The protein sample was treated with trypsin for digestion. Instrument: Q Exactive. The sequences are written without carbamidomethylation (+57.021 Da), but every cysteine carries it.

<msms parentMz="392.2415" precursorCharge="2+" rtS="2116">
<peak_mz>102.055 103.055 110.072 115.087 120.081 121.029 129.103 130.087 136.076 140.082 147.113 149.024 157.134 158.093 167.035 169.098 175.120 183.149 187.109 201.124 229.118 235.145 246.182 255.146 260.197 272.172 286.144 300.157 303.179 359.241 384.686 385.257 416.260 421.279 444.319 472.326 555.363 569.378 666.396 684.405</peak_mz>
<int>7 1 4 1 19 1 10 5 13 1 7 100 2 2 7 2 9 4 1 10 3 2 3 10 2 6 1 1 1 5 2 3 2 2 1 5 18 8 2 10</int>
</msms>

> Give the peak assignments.
175.120 y1 +R | 272.172 y2 +P | 385.257 y3 +L | 555.363 y5 +GL | 684.405 y6 +E | 229.118 b2 +VE | 286.144 b3 +G | 158.093 y1-NH3 | 255.146 y2-NH3 | 666.396 y6-H2O | 201.124 a2 | 300.157 internal EGL | 102.055 imm E

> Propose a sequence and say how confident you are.
VEGLLPR
Certainty: 99%

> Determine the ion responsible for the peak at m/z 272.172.
The identity of the m/z 272.172 peak is y2: the last 2 residues (PR), charge 1+.

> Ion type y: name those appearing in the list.
y1, y2, y3, y5 and y6.

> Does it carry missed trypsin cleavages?
The peptide contains none.

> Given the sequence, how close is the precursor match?
The computed m/z is 392.2398; the error is therefore +4.3 ppm.